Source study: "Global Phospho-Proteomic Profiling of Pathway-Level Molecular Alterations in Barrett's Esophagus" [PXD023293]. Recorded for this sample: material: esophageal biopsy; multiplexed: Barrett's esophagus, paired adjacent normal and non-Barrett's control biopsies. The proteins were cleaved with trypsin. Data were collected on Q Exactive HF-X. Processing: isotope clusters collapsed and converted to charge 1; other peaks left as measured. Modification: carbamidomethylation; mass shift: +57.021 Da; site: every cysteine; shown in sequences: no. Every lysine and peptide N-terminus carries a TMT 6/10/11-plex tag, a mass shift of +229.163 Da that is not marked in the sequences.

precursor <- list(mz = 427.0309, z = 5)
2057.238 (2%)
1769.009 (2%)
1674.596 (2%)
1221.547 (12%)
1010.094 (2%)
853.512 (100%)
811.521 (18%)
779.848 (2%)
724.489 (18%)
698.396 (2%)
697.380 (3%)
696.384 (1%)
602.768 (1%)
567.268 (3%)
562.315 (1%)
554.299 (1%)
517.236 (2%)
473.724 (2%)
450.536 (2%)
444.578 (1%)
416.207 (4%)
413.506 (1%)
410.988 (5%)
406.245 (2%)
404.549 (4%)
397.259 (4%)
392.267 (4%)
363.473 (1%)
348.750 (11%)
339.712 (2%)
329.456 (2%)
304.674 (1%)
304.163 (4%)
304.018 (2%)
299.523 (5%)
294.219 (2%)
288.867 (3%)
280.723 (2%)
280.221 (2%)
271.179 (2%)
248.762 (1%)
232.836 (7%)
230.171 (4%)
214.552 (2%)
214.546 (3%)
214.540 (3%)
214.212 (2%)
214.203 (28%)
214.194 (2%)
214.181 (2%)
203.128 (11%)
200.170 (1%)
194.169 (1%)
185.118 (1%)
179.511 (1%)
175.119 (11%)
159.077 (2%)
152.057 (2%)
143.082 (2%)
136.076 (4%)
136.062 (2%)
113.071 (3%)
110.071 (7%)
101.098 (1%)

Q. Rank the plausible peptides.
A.
1) KHSVSTSDRNQEER | 99%

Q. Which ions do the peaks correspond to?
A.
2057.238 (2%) [unknown]
1769.009 (2%) [unknown]
1674.596 (2%) [unknown]
1221.547 (12%) [y10]
1010.094 (2%) [unknown]
853.512 (100%) [unknown]
811.521 (18%) [b3]
779.848 (2%) [unknown]
724.489 (18%) [b2]
698.396 (2%) [unknown]
697.380 (3%) [unknown]
696.384 (1%) [unknown]
602.768 (1%) [y10-NH3^2]
567.268 (3%) [unknown]
562.315 (1%) [unknown]
554.299 (1%) [unknown]
517.236 (2%) [y8^2]
473.724 (2%) [y7^2]
450.536 (2%) [unknown]
444.578 (1%) [unknown]
416.207 (4%) [y6^2]
413.506 (1%) [unknown]
410.988 (5%) [unknown]
406.245 (2%) [unknown]
404.549 (4%) [unknown]
397.259 (4%) [b3-H2O^2]
392.267 (4%) [unknown]
363.473 (1%) [unknown]
348.750 (11%) [unknown]
339.712 (2%) [unknown]
329.456 (2%) [unknown]
304.674 (1%) [unknown]
304.163 (4%) [y2]
304.018 (2%) [unknown]
299.523 (5%) [unknown]
294.219 (2%) [b1^2]
288.867 (3%) [unknown]
280.723 (2%) [unknown]
280.221 (2%) [unknown]
271.179 (2%) [b3^3]
248.762 (1%) [unknown]
232.836 (7%) [unknown]
230.171 (4%) [whole tag]
214.552 (2%) [unknown]
214.546 (3%) [unknown]
214.540 (3%) [unknown]
214.212 (2%) [unknown]
214.203 (28%) [unknown]
214.194 (2%) [unknown]
214.181 (2%) [unknown]
203.128 (11%) [unknown]
200.170 (1%) [unknown]
194.169 (1%) [unknown]
185.118 (1%) [unknown]
179.511 (1%) [unknown]
175.119 (11%) [y1]
159.077 (2%) [unknown]
152.057 (2%) [unknown]
143.082 (2%) [unknown]
136.076 (4%) [unknown]
136.062 (2%) [unknown]
113.071 (3%) [unknown]
110.071 (7%) [Imm-H]
101.098 (1%) [unknown]

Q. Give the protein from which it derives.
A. ATP-dependent DNA helicase DDX31 (DDX31, Q9H8H2), residues 183 to 196.

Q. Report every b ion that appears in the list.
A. b1, b2 and b3.

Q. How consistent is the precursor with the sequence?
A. Expected m/z 427.0309; deviation -0.1 ppm.